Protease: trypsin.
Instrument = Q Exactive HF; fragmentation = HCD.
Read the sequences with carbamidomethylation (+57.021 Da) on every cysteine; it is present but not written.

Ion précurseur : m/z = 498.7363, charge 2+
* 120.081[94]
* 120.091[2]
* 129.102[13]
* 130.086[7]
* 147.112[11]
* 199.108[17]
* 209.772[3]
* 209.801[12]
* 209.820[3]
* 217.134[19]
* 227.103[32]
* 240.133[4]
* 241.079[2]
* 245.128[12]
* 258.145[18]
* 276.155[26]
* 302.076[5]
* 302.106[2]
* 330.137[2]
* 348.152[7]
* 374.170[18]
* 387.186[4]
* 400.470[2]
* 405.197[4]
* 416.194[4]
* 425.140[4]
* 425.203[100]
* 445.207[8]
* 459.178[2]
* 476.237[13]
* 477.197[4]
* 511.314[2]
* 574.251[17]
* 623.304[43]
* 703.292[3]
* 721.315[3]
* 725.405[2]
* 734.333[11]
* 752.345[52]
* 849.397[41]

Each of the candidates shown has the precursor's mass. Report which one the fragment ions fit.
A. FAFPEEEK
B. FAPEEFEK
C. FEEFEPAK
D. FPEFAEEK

Selected: D, FPEFAEEK. A count of matched b and y ions gives 6 for A, 7 for B, 3 for C and 11 for D.

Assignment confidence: near certain, 99%
What each peak is:
- y(7)^2, 425.203
- imm F, 120.081
- y(6), 752.345
- y(5), 623.304
- y(7), 849.397
- int PE, 227.103
- y(2), 276.155
- a(2), 217.134
- y(2)-H2O, 258.145
- b(3), 374.170
- int PE-CO, 199.108
- int PEFAE, 574.251
- y(4), 476.237
- y(1)-H2O, 129.102
- b(2), 245.128
- y(1), 147.112
- y(6)-H2O, 734.333
- int PEFA, 445.207
- int EFA, 348.152
- y(1)-NH3, 130.086
- y(3)-H2O, 387.186
- int EFAE, 477.197
- y(3), 405.197
- y(7)-H2O^2, 416.194
- int PEFAEE, 703.292
- b(6), 721.315